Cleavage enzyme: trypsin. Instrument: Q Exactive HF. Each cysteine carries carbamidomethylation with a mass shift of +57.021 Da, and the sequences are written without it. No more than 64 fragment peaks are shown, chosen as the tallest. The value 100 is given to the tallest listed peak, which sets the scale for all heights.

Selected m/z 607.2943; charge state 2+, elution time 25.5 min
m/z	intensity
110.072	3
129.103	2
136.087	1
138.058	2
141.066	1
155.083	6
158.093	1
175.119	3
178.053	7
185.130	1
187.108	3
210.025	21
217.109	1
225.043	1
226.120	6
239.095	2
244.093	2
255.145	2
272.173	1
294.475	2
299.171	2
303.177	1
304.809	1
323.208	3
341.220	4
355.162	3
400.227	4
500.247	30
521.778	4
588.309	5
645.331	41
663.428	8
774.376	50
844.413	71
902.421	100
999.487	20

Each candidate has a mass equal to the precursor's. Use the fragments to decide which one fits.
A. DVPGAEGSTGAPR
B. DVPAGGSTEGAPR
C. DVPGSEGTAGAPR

DVPGAEGSTGAPR, choice A. Matches among the b and y ions: 9 for A, 7 for B and 6 for C.

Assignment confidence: 0.99
Annotation:
- PG internal, 155.083
- y1-NH3, 158.093
- y1, 175.119
- a2, 187.108
- PGA internal, 226.120
- y2-NH3, 255.145
- y2, 272.173
- PGAE internal, 355.162
- y4, 400.227
- y11++, 500.247
- y6, 588.309
- y7, 645.331
- y8, 774.376
- y10, 902.421
- y11, 999.487